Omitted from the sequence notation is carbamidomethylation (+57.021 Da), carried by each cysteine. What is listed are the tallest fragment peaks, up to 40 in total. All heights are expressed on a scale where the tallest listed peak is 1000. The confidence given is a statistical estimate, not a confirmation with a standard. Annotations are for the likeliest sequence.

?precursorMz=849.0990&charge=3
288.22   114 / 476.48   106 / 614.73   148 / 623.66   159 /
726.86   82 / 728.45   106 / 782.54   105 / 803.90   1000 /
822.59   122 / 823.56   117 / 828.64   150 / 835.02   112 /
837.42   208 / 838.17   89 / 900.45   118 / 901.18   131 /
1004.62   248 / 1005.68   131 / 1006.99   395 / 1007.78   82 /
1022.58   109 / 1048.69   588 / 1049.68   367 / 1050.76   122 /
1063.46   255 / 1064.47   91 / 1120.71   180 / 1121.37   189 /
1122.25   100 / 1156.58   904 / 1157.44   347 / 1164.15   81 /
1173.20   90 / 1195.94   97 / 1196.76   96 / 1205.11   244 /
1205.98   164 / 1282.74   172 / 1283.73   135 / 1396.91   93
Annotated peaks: none made
Best hit: no peptide assigned
Precursor neutral mass: 2544.275 Da

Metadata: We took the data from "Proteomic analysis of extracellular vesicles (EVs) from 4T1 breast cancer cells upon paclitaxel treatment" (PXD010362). The sample was obtained from Mus musculus. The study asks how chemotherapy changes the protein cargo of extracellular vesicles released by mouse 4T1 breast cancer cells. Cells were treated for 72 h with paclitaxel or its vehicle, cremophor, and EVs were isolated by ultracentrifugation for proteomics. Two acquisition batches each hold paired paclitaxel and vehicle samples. Recorded for this sample: strain: 4T1; material: extracellular vesicles; treatment: vehicle (cremophor); time: 72 h; medium: EV-depleted medium with 5% FBS. The instrument was LTQ Orbitrap Elite. The fragment scans are low resolution (about ±0.5 m/z).